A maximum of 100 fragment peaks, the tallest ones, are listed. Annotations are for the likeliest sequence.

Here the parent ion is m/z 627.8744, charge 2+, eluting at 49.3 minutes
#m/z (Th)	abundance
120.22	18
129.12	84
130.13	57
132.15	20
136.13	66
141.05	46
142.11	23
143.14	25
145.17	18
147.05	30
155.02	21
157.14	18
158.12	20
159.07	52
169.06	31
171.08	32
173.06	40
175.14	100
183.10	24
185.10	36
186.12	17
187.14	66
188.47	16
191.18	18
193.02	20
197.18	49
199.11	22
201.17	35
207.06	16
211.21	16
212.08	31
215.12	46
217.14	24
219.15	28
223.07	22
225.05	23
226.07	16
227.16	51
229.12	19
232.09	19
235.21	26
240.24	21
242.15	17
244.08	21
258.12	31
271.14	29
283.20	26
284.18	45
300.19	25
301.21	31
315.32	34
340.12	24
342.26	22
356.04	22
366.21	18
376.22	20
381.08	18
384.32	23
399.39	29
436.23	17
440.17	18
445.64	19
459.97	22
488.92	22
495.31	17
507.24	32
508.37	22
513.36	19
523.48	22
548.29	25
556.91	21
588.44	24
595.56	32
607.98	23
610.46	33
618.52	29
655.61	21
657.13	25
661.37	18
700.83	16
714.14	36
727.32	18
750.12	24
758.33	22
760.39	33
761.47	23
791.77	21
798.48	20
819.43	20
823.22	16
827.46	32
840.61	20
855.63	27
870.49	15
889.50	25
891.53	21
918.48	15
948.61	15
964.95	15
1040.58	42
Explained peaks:
147.05: y(1)+
588.44: y(6)+
798.48: y(8)+
855.63: y(9)+
1040.58: y(11)+
215.12: b(2)+
129.12: y(1)-H2O+
197.18: b(2)-H2O+
440.17: b(5)-NH3+
819.43: b(9)-H2O+
891.53: b(10)-NH3+
187.14: a(2)+
258.12: a(3)+
Candidates:
1) ITANGPLAVAVTK, 75%
2) QVRLPGFRPGK, 15%
More than one sequence is compatible with the scan.

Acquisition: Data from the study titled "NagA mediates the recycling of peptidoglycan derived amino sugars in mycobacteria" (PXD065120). The material is from Mycolicibacterium smegmatis. The sample: material: whole cells; medium: Middlebrook 7H9; time: mid-exponential phase (OD600 0.8); genotype: nagA deletion mutant. Proteolysis was carried out with trypsin. The instrument used was Orbitrap Fusion. Low-resolution MS/MS; allow 0.5 m/z on fragment masses.